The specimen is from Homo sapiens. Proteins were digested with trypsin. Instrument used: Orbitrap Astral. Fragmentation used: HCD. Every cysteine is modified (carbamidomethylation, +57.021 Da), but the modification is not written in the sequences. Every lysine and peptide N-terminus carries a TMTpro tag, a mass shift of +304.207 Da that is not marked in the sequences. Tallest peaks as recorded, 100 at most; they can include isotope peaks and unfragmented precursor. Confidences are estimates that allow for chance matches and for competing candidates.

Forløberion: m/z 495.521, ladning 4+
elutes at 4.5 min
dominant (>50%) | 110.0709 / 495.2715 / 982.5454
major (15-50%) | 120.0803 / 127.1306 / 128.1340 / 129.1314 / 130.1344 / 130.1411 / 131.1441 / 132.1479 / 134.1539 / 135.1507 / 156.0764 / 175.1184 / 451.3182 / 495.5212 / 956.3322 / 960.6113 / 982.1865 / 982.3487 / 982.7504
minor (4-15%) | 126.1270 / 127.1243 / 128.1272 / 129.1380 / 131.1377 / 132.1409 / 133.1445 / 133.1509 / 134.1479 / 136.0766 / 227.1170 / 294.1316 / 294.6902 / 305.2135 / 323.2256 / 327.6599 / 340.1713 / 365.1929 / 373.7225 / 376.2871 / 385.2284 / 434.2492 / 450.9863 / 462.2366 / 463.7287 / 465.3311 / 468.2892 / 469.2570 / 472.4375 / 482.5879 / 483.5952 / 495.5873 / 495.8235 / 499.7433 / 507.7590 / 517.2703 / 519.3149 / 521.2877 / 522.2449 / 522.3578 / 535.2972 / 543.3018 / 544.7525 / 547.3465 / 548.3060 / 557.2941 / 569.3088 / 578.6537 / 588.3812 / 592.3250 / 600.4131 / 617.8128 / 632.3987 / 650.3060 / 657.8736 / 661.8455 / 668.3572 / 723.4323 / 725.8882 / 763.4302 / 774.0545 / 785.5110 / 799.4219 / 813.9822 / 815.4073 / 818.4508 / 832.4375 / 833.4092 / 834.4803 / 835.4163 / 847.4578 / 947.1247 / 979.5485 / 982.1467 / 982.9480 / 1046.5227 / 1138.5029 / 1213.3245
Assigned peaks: {"110.0709": "imm(H)", "120.0803": "imm(F)", "126.1270": "reporter", "127.1243": "reporter", "127.1306": "reporter", "128.1272": "reporter", "128.1340": "reporter", "129.1314": "reporter", "129.1380": "reporter", "130.1344": "reporter", "130.1411": "reporter", "131.1377": "reporter", "131.1441": "reporter", "132.1409": "reporter", "132.1479": "reporter", "133.1445": "reporter", "133.1509": "reporter", "134.1479": "reporter", "134.1539": "reporter", "135.1507": "reporter", "294.6902": "y2++", "305.2135": "cleaved tag", "365.1929": "b4++", "434.2492": "b1+", "451.3182": "y1+", "495.5212": "parent++++", "507.7590": "b7++", "535.2972": "b2+", "557.2941": "b8++", "569.3088": "y7++", "588.3812": "y2+", "592.3250": "b3+"}
Plausible peptides: {"ETGHLDGVFMHK": "85%"}
Molecular formula: C76[13C]14H141N19[15N]4O24S
Matched intensity: 35%
Termini: one end was not made by the enzyme
Stretches of unproven order: D6-G7, F9-M10